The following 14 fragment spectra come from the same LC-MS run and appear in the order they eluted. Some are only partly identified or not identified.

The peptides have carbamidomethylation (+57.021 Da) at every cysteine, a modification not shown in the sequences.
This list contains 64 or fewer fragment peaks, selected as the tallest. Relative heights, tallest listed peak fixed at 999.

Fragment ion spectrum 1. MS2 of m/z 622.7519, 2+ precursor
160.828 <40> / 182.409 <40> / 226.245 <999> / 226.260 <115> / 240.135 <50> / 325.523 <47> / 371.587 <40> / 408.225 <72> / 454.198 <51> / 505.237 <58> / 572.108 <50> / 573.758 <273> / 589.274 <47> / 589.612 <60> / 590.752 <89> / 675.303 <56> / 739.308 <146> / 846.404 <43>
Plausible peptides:
  [Gln->pyro-Glu]-QKS[Phospho]VSM[Oxidation]GSADR [85%]
Matched peaks:
- y(5), 505.237
- y(7), 739.308
- b(2), 240.135
- y(7)-CH4SO, 675.303
- y(9)-H3PO4²⁺, 454.198
- b(4)-H3PO4, 408.225
- parent-H3PO4²⁺, 573.758
- parent-CH4SO²⁺, 590.752

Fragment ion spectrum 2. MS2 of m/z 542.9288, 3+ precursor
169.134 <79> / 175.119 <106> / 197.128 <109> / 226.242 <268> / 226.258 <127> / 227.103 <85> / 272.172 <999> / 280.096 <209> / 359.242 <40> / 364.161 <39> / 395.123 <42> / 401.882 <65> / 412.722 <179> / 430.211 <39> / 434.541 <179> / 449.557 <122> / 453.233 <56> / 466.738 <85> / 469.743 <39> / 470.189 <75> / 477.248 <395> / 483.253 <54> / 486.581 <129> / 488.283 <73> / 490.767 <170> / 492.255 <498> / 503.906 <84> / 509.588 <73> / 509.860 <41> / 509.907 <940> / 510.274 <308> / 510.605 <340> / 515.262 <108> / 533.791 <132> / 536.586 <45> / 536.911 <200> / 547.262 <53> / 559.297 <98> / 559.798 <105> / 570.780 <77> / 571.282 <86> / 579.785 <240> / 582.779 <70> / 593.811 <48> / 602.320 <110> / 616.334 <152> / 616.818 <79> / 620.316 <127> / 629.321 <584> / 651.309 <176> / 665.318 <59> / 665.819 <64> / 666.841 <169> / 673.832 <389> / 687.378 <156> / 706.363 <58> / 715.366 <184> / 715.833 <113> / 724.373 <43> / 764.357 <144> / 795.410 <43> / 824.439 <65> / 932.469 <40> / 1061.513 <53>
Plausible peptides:
  VPEHASQRPVSS[Phospho]PR [95%]
Matched peaks:
- y(1), 175.119
- y(2), 272.172
- y(9)²⁺, 547.262
- y(10)²⁺, 582.779
- y(11)²⁺, 651.309
- y(11)³⁺, 434.541
- y(12)²⁺, 715.833
- y(13)²⁺, 764.357
- y(13)³⁺, 509.907
- b(2), 197.128
- b(8)²⁺, 453.233
- y(10)-H3PO4²⁺, 533.791
- y(11)-H3PO4²⁺, 602.320
- y(12)-H3PO4²⁺, 666.841
- y(13)-H3PO4²⁺, 715.366
- b(12)-H3PO4²⁺, 629.321
- a(2), 169.134
- parent-H3PO4³⁺, 510.274
- int PEH, 364.161
- parent-H3PO4³⁺ 13C, 510.605

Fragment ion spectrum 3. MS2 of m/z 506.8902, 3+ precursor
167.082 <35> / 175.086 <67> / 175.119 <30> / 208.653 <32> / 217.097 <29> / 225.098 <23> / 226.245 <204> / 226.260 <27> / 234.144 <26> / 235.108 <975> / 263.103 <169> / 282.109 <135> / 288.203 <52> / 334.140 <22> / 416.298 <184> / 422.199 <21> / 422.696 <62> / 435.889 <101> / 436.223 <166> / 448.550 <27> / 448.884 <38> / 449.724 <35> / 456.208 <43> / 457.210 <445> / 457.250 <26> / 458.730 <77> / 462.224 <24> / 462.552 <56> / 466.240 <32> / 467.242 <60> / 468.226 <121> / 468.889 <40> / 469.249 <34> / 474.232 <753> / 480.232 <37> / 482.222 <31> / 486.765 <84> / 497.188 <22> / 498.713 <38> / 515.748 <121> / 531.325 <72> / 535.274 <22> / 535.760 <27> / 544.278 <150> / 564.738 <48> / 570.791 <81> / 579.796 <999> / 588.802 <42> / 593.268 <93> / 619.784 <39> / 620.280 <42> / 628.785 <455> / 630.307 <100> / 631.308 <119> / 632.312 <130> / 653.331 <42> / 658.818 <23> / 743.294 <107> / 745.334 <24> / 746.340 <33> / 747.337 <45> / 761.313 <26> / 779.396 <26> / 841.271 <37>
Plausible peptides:
  DFADRS[Phospho]SEDLRK [55%]
  DFADRSS[Phospho]EDLRK [45%]
Matched peaks for the first candidate:
- y(3), 416.298
- y(3)²⁺, 208.653
- y(4), 531.325
- y(9)²⁺, 593.268
- y(10)²⁺, 628.785
- b(2), 263.103
- b(3), 334.140
- y(8)-H3PO4²⁺, 486.765
- y(9)-H3PO4²⁺, 544.278
- y(10)-H3PO4²⁺, 579.796
- y(10)-H2O²⁺, 619.784
- y(11)-H3PO4²⁺, 653.331
- a(2), 235.108
- parent-H3PO4³⁺, 474.232
- y(10)-H2O²⁺ 13C, 620.280

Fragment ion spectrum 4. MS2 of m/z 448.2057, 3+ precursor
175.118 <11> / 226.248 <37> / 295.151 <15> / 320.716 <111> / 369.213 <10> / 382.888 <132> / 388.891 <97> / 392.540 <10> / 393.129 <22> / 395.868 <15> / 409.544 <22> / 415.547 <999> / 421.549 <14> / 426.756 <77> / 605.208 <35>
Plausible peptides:
  S[Phospho]RS[Phospho]PDLVRPR [90%]
Matched peaks:
- y(1), 175.118
- y(5)²⁺, 320.716
- y(7)²⁺, 426.756
- y(9)³⁺, 392.540
- b(3)-H3PO4, 393.129
- b(5)-H3PO4, 605.208
- parent-H3PO4³⁺, 415.547

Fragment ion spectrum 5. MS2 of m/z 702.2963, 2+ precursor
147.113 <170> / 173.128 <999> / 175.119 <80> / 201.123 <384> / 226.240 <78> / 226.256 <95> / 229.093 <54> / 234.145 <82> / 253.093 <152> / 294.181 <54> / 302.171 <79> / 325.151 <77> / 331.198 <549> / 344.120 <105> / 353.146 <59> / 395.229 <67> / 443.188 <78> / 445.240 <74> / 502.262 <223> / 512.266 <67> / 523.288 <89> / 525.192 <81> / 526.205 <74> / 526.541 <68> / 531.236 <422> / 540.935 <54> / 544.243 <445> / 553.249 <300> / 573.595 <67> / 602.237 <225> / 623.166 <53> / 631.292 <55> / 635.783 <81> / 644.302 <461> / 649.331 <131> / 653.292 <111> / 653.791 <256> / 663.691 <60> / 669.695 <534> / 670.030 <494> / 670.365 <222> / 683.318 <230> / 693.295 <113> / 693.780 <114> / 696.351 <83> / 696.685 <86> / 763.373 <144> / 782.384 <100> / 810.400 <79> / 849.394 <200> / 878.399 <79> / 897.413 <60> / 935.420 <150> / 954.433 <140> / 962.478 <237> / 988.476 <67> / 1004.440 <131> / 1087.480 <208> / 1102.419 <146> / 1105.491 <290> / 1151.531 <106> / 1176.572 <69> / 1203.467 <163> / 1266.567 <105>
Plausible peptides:
  SITS[Phospho]GDNFGNPSK [99%]
Matched peaks:
- y(1), 147.113
- y(2), 234.145
- y(3), 331.198
- y(4), 445.240
- y(5), 502.262
- y(6), 649.331
- y(7), 763.373
- y(8), 878.399
- y(9), 935.420
- y(10), 1102.419
- y(11), 1203.467
- y(11)²⁺, 602.237
- b(2), 201.123
- b(3), 302.171
- y(10)-H3PO4, 1004.440
- y(11)-H3PO4, 1105.491
- y(11)-H3PO4²⁺, 553.249
- a(2), 173.128
- parent-H2O²⁺, 693.295
- parent-NH3²⁺, 693.780
Probably mixed in: NNDVISEEVTER/2 at m/z 702.83, with y(1) 175.119, b(2) 229.093, b(3) 344.120, b(4) 443.188, y(7) 849.394, y(8) 962.478, y(10) 1176.572

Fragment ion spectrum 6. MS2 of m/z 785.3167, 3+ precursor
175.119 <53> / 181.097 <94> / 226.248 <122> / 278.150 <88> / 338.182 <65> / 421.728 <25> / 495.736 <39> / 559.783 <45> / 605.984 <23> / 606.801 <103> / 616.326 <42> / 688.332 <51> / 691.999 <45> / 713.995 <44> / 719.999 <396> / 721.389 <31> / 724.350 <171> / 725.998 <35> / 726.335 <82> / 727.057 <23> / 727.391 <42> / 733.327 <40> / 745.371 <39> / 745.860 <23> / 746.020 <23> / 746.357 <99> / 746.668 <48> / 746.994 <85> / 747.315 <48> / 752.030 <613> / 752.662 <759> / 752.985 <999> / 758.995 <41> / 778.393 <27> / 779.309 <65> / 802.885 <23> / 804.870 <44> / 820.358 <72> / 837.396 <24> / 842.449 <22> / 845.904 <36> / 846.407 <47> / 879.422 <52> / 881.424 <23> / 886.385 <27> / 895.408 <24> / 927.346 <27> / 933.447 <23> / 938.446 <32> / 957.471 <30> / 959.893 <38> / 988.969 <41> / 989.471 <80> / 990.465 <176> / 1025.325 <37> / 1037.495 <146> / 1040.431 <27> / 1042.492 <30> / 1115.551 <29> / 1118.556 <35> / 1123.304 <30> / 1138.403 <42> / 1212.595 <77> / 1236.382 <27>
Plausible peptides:
  RS[Phospho]GSDS[Phospho]DEELKGLSHEEYR [60%]
  RSGS[Phospho]DS[Phospho]DEELKGLSHEEYR [35%]
  RS[Phospho]GS[Phospho]DSDEELKGLSHEEYR [5%]
Matched peaks for the first candidate:
- y(1), 175.119
- y(2), 338.182
- y(5), 733.327
- y(6), 820.358
- y(7), 933.447
- y(8), 990.465
- y(8)²⁺, 495.736
- y(9), 1118.556
- y(9)²⁺, 559.783
- y(10)²⁺, 616.326
- y(12)²⁺, 745.371
- y(13)²⁺, 802.885
- y(14)²⁺, 886.385
- b(9), 1123.304
- b(10), 1236.382
- y(14)-H3PO4²⁺, 837.396
- b(9)-H3PO4, 1025.325
- b(10)-H3PO4, 1138.403
- b(17)-H3PO4²⁺, 959.893
- parent-H3PO4³⁺, 752.662
- parent-H2O³⁺, 779.309

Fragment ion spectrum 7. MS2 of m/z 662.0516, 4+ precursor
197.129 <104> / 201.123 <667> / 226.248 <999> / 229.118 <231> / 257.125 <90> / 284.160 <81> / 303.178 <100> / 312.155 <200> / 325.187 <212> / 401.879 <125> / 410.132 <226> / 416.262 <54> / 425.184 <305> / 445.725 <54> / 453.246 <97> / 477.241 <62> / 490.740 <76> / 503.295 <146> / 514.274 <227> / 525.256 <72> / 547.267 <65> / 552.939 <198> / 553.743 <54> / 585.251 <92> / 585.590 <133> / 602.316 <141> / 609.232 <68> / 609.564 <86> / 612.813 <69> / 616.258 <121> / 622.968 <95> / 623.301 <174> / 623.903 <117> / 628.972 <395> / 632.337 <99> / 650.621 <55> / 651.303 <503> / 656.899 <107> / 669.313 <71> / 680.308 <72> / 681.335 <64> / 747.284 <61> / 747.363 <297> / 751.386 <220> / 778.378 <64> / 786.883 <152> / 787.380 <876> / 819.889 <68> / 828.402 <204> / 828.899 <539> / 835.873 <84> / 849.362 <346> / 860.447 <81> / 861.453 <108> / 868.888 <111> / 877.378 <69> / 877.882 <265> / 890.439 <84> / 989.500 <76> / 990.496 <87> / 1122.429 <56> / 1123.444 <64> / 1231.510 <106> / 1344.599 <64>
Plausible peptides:
  VTTPSEEDSNNGLPVQQPGT[Phospho]PNQR [90%]
Matched peaks:
- y(2), 303.178
- y(4), 514.274
- y(7), 849.362
- y(7)²⁺, 425.184
- y(11)²⁺, 651.303
- b(2), 201.123
- b(12), 1231.510
- b(13), 1344.599
- y(7)-H3PO4, 751.386
- y(11)-H3PO4²⁺, 602.316
- b(3)-H2O, 284.160
- int PVQ, 325.187
- int PVQQ, 453.246

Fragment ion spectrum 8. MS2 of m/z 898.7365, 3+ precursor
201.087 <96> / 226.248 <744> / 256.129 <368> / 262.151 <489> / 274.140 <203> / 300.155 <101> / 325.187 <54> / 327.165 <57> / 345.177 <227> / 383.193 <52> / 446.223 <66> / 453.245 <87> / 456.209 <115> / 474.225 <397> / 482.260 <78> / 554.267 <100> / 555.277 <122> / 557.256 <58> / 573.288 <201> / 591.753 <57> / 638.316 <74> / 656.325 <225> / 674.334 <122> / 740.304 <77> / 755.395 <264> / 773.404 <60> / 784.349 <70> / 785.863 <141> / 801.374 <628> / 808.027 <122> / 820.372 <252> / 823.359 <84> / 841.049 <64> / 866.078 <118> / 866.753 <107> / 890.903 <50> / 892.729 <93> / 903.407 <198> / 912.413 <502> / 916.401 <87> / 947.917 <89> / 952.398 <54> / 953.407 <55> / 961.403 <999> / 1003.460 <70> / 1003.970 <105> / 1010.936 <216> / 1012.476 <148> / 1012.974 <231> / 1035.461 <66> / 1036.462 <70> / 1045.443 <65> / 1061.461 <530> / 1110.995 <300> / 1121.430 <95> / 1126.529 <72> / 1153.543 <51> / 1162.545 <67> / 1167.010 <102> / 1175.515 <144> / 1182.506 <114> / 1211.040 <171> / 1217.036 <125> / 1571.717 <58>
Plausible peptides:
  SSVAEVTVPSS[Phospho]PYKHEDPTEPDSR [98%]
Matched peaks:
- y(2), 262.151
- y(7), 801.374
- y(8), 916.401
- y(9), 1045.443
- y(10), 1182.506
- y(10)²⁺, 591.753
- y(13)²⁺, 785.863
- y(16)²⁺, 961.403
- y(17)²⁺, 1010.936
- y(18)²⁺, 1061.461
- y(20)²⁺, 1175.515
- y(21)²⁺, 1211.040
- b(3), 274.140
- b(4), 345.177
- b(5), 474.225
- b(6), 573.288
- b(7), 674.334
- b(8), 773.404
- b(20)²⁺, 1110.995
- b(22)²⁺, 1217.036
- y(7)-NH3, 784.349
- y(14)-H3PO4²⁺, 820.372
- y(16)-H3PO4²⁺, 912.413
- y(16)-H2O²⁺, 952.398
- y(18)-H3PO4²⁺, 1012.476
- y(20)-H3PO4²⁺, 1126.529
- y(20)-NH3²⁺, 1167.010
- b(3)-H2O, 256.129
- b(4)-H2O, 327.165
- b(5)-H2O, 456.209
- b(6)-H2O, 555.277
- b(7)-H2O, 656.325
- b(8)-H2O, 755.395
- a(5), 446.223
- parent-H3PO4³⁺, 866.078
- parent-H2O³⁺, 892.729
- int AE, 201.087
- int VAE, 300.155
- int PSS[Phospho]PYK, 740.304
- y(18)-H3PO4²⁺ 13C, 1012.974

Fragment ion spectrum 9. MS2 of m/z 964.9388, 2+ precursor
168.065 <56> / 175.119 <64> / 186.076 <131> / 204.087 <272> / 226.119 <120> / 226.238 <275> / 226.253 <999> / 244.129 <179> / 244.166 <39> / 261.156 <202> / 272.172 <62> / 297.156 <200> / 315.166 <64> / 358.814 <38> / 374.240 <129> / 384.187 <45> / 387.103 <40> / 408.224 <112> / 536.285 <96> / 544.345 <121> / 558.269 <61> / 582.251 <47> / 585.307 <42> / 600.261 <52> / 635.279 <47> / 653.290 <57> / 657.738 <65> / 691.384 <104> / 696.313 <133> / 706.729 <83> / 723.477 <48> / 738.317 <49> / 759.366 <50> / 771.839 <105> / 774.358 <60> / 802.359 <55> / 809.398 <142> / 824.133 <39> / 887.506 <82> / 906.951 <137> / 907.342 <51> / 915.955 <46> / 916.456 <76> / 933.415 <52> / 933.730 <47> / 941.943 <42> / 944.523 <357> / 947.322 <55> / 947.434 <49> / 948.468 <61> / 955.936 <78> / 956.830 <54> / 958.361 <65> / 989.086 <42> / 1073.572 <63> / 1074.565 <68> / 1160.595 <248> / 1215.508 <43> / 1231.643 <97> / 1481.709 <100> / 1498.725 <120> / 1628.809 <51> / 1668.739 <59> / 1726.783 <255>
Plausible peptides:
  AATASS[Phospho]EASEGPVM[Oxidation]GLINK [60%]
  AATAS[Phospho]SEASEGPVM[Oxidation]GLINK [40%]
Matched peaks for the first candidate:
- y(2), 261.156
- y(3), 374.240
- y(5), 544.345
- y(6), 691.384
- y(8), 887.506
- y(9), 944.523
- y(10), 1073.572
- y(11), 1160.595
- y(12), 1231.643
- b(3), 244.129
- b(4), 315.166
- b(3)-H2O, 226.119
- b(4)-H2O, 297.156
- b(5)-H2O, 384.187
- b(7)-H3PO4, 600.261
- parent-H3PO4²⁺, 915.955
- parent-H2O²⁺, 955.936
- parent-H3PO4²⁺ 13C, 916.456

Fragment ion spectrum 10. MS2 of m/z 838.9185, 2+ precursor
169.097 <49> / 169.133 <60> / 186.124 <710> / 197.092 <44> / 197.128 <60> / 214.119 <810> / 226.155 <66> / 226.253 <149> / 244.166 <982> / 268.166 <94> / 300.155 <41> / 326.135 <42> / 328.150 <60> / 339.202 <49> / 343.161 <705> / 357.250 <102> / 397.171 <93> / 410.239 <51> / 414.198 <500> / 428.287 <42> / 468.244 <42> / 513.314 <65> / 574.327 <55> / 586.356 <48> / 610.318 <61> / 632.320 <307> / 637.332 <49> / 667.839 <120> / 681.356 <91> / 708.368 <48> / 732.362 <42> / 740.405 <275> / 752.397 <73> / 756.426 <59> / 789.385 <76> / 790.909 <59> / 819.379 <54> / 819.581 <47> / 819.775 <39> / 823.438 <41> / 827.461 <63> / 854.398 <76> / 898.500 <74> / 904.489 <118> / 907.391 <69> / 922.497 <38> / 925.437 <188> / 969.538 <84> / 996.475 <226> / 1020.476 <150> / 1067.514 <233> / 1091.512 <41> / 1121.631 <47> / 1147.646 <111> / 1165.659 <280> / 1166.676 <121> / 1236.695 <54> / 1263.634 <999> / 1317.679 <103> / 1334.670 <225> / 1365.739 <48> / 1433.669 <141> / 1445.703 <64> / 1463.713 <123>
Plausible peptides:
  NVEAPVAAATS[Phospho]SAAIPK [70%]
  NVEAPVAAAT[Phospho]SSAAIPK [20%]
  NVEAPVAAATSS[Phospho]AAIPK [5%]
Matched peaks for the first candidate:
- y(2), 244.166
- y(3), 357.250
- y(4), 428.287
- y(6), 586.356
- y(8), 854.398
- y(9), 925.437
- y(10), 996.475
- y(11), 1067.514
- y(13), 1263.634
- y(13)²⁺, 632.320
- y(14), 1334.670
- y(14)²⁺, 667.839
- y(15), 1463.713
- y(15)²⁺, 732.362
- b(2), 214.119
- b(3), 343.161
- b(4), 414.198
- b(6), 610.318
- b(7), 681.356
- b(8), 752.397
- b(9), 823.438
- b(15), 1433.669
- y(2)-H2O, 226.155
- y(8)-H3PO4, 756.426
- y(9)-H3PO4, 827.461
- y(10)-H3PO4, 898.500
- y(11)-H3PO4, 969.538
- y(13)-H3PO4, 1165.659
- y(14)-H3PO4, 1236.695
- y(15)-H3PO4, 1365.739
- y(15)-H2O, 1445.703
- b(2)-NH3, 197.092
- b(3)-NH3, 326.135
- b(4)-NH3, 397.171
- a(2), 186.124
- int AP, 169.097
- int PV-CO, 169.133
- int PV, 197.128
- int APV, 268.166
- int VEA, 300.155
- int APVA, 339.202
- int PVAAA, 410.239

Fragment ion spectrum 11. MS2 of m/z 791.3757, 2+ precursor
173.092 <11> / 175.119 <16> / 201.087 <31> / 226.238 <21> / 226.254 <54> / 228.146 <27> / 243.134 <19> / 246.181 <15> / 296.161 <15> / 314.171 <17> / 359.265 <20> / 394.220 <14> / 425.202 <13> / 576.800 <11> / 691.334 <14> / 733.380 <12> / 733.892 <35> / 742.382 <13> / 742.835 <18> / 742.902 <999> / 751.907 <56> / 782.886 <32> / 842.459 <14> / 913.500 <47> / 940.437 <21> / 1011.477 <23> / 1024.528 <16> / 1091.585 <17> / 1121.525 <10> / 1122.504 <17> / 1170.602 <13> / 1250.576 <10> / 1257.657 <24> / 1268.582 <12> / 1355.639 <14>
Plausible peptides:
  EALEQAS[Phospho]EDGLLVK [90%]
Matched peaks:
- y(2), 246.181
- y(3), 359.265
- y(8), 940.437
- y(9), 1011.477
- y(11), 1268.582
- y(12)²⁺, 691.334
- b(2), 201.087
- b(3), 314.171
- y(8)-H3PO4, 842.459
- y(9)-H3PO4, 913.500
- y(10)-H2O, 1121.525
- y(10)-NH3, 1122.504
- y(11)-H3PO4, 1170.602
- y(11)-H2O, 1250.576
- b(3)-H2O, 296.161
- b(4)-H2O, 425.202
- a(2), 173.092
- parent-H3PO4²⁺, 742.382

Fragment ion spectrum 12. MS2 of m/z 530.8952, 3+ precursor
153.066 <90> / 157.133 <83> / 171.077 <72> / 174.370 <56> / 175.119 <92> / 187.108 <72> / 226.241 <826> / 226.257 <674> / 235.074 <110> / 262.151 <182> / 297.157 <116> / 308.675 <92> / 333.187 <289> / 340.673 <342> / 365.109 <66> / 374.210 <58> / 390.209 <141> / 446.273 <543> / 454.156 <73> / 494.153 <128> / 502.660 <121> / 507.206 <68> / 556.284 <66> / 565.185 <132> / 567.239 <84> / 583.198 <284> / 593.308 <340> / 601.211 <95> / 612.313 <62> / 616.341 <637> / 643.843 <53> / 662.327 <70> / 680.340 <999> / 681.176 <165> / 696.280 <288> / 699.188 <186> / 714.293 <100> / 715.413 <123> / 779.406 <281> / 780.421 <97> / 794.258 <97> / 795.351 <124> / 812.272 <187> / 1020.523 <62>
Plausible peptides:
  ES[Phospho]SDEALVSM[Oxidation]LASR [50%]
  ESS[Phospho]DEALVSM[Oxidation]LASR [50%]
Matched peaks for the first candidate:
- y(1), 175.119
- y(2), 262.151
- y(3), 333.187
- y(4), 446.273
- y(5), 593.308
- y(5)²⁺, 297.157
- y(6), 680.340
- y(6)²⁺, 340.673
- y(7), 779.406
- y(7)²⁺, 390.209
- b(6), 699.188
- b(7), 812.272
- y(6)-CH4SO, 616.341
- y(6)-H2O, 662.327
- y(6)-CH4SO²⁺, 308.675
- y(7)-CH4SO, 715.413
- b(6)-H3PO4, 601.211
- b(6)-H2O, 681.176
- b(7)-H3PO4, 714.293
- b(7)-H2O, 794.258
- int VS, 187.108
- int SM[Oxidation], 235.074

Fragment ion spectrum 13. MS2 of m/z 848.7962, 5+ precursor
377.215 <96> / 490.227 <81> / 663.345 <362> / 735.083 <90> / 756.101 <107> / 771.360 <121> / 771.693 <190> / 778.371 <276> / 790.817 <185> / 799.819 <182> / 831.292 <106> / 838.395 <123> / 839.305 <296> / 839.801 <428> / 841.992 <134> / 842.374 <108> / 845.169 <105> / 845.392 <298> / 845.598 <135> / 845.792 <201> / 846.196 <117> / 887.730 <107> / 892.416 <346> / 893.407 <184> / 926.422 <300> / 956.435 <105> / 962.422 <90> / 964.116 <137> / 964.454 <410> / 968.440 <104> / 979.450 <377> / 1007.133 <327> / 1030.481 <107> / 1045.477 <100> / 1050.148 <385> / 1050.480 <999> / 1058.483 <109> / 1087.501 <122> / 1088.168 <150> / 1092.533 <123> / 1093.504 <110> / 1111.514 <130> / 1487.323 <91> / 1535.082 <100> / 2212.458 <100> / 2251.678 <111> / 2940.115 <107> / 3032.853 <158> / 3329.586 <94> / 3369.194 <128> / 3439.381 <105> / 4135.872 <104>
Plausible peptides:
  NIHQQVDGASTSSYNTDHQHLESQVLEELSNDGTQTTR [90%]
Matched peaks:
- y(3), 377.215
- y(6), 663.345
- y(7), 778.371
- y(9), 979.450
- y(9)²⁺, 490.227
- y(10), 1092.533
- y(27)³⁺, 1030.481
- b(8), 892.416
- b(24)³⁺, 893.407
- b(25)³⁺, 926.422
- b(26)³⁺, 964.116
- b(27)³⁺, 1007.133
- b(28)³⁺, 1050.148
- y(9)-NH3, 962.422
- parent-NH3⁵⁺, 845.392
- parent-NH3⁵⁺ 13C, 845.598
- parent-NH3⁵⁺ 13C2, 845.792
- b(26)³⁺ 13C, 964.454
- b(28)³⁺ 13C, 1050.480

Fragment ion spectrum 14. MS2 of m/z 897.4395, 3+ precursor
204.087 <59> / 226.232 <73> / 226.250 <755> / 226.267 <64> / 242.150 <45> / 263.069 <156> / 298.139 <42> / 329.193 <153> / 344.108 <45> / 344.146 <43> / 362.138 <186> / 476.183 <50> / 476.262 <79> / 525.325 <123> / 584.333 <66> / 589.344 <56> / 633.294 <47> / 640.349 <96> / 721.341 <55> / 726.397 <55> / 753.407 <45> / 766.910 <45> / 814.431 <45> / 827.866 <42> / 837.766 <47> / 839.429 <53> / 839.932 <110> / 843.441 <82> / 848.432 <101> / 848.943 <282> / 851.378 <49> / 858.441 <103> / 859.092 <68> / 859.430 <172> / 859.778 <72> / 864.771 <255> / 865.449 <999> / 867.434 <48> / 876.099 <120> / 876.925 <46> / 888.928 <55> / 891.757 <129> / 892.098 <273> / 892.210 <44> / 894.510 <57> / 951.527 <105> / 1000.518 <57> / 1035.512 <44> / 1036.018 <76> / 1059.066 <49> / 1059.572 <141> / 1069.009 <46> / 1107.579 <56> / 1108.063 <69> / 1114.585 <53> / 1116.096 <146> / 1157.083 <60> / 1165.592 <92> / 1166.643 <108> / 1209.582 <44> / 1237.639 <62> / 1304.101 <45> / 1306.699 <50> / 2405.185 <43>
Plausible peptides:
  M[Oxidation]DVNSQNAVLRS[Phospho]PQQLSHLFPGR [85%]
Matched peaks:
- y(3), 329.193
- y(4), 476.262
- y(5), 589.344
- y(6), 726.397
- y(11)²⁺, 640.349
- y(14)²⁺, 858.441
- y(17)²⁺, 1000.518
- y(19)²⁺, 1108.063
- b(2), 263.069
- b(3), 362.138
- b(4), 476.183
- y(16)-H3PO4²⁺, 894.510
- y(17)-H3PO4²⁺, 951.527
- y(19)-H3PO4²⁺, 1059.066
- y(20)-H3PO4²⁺, 1116.096
- b(3)-CH4SO, 298.139
- parent-H3PO4³⁺, 864.771
- parent-CH4SO³⁺, 876.099
- parent-NH3³⁺, 891.757
- parent-NH3³⁺ 13C, 892.098

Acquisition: Sample source (organism): Arabidopsis thaliana. Experimental condition: strain: Col-0; genotype: wild type; material: root; treatment: abscisic acid (ABA); dose: 50 µM; time: 0 min; extract: phosphopeptide enrichment (HAMMOC). Digestion enzyme: trypsin. Which instrument and fragmentation? Q Exactive and HCD.